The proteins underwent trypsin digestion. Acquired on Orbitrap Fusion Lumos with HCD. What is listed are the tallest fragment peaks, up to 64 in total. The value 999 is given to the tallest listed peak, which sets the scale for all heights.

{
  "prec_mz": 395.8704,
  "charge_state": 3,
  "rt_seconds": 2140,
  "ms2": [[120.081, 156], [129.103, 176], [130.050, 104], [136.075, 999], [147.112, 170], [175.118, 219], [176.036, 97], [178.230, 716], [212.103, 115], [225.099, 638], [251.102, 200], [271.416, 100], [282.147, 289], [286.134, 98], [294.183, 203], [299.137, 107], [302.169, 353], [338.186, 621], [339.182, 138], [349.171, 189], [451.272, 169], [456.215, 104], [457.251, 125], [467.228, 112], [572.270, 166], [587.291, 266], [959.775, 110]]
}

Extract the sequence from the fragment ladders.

Precursor m/z 395.8704 at 3+ works out to 1184.589 Da neutral mass.

We read the y series from the C-terminus, starting from water plus a proton (19.018):
y1 147.112: +128.094 = K
y2 294.183: +147.071 = F
y3 457.251: +163.068 = Y
y4 572.270: +115.019 = D
Interval from the last y ion to the full peptide (MH+): 613.33 = an unassigned stretch

Starting from a proton (1.007), the b series reads from the N-terminus:
b2 225.099: +224.092 = a gap consistent with H + S
b3 338.186: +113.087 = L/I
b4 451.272: +113.086 = L/I

Joining the ladders at b 451.272 and y 572.270: 163.06 = Y

The steps fix <224.092>LLYDYFK, where a mass stands for residues that they leave open. L is written for L/I.

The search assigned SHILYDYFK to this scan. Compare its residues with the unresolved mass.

SH weighs 224.091, for the gap of 224.092.
Calculated mass 1184.587 Da; observed 1184.589 Da.

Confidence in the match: very strong
Peak labels: 120.081 is imm(F), 129.103 is y1-H2O, 136.075 is imm(Y), 147.112 is y1, 225.099 is b2, 294.183 is y2, 338.186 is b3, 451.272 is b4, 457.251 is y3, 572.270 is y4